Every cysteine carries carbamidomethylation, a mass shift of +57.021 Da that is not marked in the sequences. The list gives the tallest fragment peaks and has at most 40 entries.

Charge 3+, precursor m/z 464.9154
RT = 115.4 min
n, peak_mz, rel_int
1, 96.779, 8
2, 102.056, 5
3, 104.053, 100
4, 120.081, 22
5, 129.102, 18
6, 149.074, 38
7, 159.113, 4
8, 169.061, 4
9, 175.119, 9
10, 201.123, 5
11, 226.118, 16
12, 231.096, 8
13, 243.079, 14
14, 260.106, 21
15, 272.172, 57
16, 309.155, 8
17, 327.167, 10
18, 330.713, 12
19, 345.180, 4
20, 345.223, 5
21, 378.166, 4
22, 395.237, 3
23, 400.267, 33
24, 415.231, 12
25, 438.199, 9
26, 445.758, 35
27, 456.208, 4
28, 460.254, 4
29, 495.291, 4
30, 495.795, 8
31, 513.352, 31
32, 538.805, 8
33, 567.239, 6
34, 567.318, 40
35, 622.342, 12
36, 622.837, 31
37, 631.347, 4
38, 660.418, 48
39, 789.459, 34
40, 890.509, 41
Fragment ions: 175.119: y1; 272.172: y2; 400.267: y3; 513.352: y4; 660.418: y5; 330.713: y5++; 789.459: y6; 395.237: y6++; 890.509: y7; 445.758: y7++; 495.291: y8++; 538.805: y9++; 567.318: y10++; 631.347: y11++; 260.106: b2; 622.342: y11-H2O++; 622.837: y11-NH3++; 243.079: b2-NH3; 201.123: internal VT; 231.096: internal TE; 378.166: internal TEF; 102.056: immonium E; 104.053: immonium M; 120.081: immonium F
Candidates, best first: {"MQGSVTEFLKPR": 0.99}
Modifications: none
Matched intensity: 79%
Cleavages seen: 11 of 11
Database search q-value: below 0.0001
Organism: Escherichia coli

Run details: Species in the dataset: Escherichia coli and Bacillus subtilis subsp. subtilis 6051-HGW. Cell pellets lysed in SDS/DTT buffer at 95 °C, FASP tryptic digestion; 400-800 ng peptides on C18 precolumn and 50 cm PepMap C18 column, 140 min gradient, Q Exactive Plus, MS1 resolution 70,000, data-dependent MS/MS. Protein digestion was performed with trypsin. Fragmentation by HCD; spectra measured on Q Exactive Plus.